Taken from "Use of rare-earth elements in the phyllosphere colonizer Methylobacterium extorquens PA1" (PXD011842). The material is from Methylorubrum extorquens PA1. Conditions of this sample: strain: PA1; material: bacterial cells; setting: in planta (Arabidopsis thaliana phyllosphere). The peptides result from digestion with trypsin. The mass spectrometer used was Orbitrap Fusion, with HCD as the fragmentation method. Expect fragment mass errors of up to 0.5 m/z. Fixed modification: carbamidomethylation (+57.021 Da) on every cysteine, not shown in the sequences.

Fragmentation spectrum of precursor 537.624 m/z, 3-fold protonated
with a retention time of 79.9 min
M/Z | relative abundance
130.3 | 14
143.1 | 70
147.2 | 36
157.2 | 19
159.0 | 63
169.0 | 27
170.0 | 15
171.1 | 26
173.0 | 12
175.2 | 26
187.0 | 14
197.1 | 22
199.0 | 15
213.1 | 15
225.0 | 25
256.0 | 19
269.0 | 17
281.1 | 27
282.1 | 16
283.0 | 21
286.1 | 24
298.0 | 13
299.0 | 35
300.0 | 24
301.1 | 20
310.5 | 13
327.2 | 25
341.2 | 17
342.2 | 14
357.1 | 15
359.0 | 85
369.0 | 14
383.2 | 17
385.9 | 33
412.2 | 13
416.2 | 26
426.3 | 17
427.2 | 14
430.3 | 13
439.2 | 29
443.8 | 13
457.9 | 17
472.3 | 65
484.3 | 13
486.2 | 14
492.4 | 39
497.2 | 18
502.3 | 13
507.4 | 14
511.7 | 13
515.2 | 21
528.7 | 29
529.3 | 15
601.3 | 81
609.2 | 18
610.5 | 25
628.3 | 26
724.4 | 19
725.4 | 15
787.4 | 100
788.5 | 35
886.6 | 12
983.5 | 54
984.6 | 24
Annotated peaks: y1 +R = 175.2; y3 +PS = 359.0; y4 +L = 472.3; y5 +E = 601.3; y6 +W = 787.4; y7 +V = 886.6; y7^2+ = 443.8; y8 +P = 983.5; y8^2+ = 492.4; b2 +AV = 171.1; b3 +D = 286.1; b4 +A = 357.1; b6 +SA = 515.2; b7 +L = 628.3; y3-H2O = 341.2; b6-H2O = 497.2; a2 = 143.1; a5 = 416.2; immonium W = 159.0; y6 13C = 788.5; y8 13C = 984.6
What it could be: {"AVDASALPVWELPSR": "99%"}
Chemical formula: C73H115N19O22
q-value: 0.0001
Precursor neutral mass: 1609.850 Da
Stretches of unproven order: A1-V2, S5-A6, P13-S14